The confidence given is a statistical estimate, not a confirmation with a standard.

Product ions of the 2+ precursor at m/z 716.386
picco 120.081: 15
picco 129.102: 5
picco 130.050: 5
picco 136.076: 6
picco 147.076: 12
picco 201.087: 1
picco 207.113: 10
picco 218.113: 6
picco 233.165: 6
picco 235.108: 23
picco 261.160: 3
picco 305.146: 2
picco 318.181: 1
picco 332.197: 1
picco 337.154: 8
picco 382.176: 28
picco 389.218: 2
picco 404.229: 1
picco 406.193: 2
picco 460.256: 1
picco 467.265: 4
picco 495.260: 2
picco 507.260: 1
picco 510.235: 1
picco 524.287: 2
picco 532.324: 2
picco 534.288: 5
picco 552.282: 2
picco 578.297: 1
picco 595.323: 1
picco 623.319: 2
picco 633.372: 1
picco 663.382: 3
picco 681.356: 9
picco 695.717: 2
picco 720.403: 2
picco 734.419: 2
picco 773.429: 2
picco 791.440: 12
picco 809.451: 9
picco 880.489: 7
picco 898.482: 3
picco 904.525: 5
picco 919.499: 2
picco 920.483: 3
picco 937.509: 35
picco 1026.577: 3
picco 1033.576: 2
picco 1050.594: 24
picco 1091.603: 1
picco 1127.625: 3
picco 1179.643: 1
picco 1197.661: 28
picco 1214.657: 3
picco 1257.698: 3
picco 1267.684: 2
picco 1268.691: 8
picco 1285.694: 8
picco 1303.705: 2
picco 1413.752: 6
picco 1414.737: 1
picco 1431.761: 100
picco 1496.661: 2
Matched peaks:
- 120.081: immonium F
- 130.050: y1-NH3
- 136.076: immonium Y
- 147.076: y1
- 201.087: y2-NH3
- 207.113: a2
- 218.113: y2
- 233.165: internal FL-CO
- 235.108: b2
- 261.160: internal FL
- 305.146: y3
- 318.181: internal FLG
- 332.197: internal AFL
- 382.176: b3
- 389.218: internal AFLG
- 404.229: internal GAKF
- 406.193: y4
- 460.256: y9-H2O++
- 467.265: a4
- 495.260: b4
- 524.287: a5
- 534.288: y5
- 552.282: b5
- 595.323: a6
- 623.319: b6
- 681.356: y6
- 791.440: y7-H2O
- 809.451: y7
- 880.489: y8
- 898.482: b8
- 919.499: y9-H2O
- 920.483: y9-NH3
- 937.509: y9
- 1026.577: b9
- 1033.576: y10-NH3
- 1050.594: y10
- 1127.625: b10
- 1179.643: y11-H2O
- 1197.661: y11
- 1214.657: b11
- 1257.698: a12
- 1267.684: b12-H2O
- 1268.691: y12
- 1285.694: b12
- 1431.761: p
Best hit: YAFLGAKFKTSAQ, probability 99%
PTMs: none; Elemental formula: C68H102N16O18; Theoretical neutral mass: 1430.7558 Da; Share of listed intensity explained: 89%; Bonds covered: 12 of 12; Source protein: C-X-C chemokine receptor type 4 (CXCR4, P61073); Residues: 302-314

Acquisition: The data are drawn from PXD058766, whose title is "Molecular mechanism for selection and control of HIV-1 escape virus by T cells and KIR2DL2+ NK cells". Organisms in this study: Homo sapiens and Human immunodeficiency virus 1. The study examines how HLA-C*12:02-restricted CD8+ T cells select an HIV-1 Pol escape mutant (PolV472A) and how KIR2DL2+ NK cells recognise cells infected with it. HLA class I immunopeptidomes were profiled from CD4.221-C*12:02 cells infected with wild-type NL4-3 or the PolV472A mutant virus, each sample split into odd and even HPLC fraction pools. The sample: strain: CD4.221-C*12:02; material: B lymphoblastoid cells; treatment: HIV-1 NL4-3 PolV472A infection; genotype: virus Pol V472A mutant; time: 3 days post infection; extract: HLA class I peptides (W6/32 immunoprecipitation); fraction: odd fraction pool. No protease was added before measurement. Run on Q Exactive HF.